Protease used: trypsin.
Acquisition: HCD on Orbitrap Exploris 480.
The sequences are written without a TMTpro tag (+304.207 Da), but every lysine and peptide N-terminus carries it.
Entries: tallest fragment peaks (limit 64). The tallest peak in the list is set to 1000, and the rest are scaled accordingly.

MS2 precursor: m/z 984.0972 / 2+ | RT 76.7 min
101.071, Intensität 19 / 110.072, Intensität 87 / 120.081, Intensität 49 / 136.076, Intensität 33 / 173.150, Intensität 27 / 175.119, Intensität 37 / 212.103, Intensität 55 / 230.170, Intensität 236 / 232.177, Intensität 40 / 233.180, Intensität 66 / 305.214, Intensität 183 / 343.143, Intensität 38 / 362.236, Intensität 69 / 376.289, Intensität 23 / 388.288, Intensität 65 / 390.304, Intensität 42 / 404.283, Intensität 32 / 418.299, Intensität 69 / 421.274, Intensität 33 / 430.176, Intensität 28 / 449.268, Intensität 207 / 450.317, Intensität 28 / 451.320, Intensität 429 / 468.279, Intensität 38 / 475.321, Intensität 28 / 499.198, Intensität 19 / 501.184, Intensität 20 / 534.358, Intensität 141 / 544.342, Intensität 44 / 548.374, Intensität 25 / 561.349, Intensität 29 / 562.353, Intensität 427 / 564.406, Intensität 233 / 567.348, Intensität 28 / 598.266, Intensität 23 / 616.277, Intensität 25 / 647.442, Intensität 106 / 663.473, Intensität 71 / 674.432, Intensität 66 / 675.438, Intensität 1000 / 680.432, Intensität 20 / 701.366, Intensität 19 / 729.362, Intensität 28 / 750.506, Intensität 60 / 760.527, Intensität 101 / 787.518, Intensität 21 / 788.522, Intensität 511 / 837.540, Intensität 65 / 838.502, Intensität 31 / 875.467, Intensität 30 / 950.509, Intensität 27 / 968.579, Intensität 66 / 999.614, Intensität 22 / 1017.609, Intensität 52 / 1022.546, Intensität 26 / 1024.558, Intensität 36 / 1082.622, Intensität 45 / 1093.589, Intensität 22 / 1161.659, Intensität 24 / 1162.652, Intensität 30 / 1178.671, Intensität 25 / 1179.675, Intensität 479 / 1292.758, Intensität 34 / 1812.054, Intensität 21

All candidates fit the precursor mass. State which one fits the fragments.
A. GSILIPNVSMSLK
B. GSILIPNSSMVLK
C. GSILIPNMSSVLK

Option: C; peptide: GSILIPNMSSVLK.

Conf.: almost certain, 99%
Fragment matches:
212.103  PN internal
305.214  cleaved tag
343.143  PNM internal
362.236  b1
421.274  a2
430.176  PNMS internal
449.268  b2
451.320  y1
534.358  a3
544.342  b3-H2O
562.353  b3
564.406  y2
616.277  PNMSSV internal
647.442  a4
663.473  y3
675.438  b4
750.506  y4
760.527  a5
788.522  b5
837.540  y5
968.579  y6
999.614  b7
1082.622  y7
1161.659  y8-H2O
1162.652  y8-NH3
1179.675  y8
1292.758  y9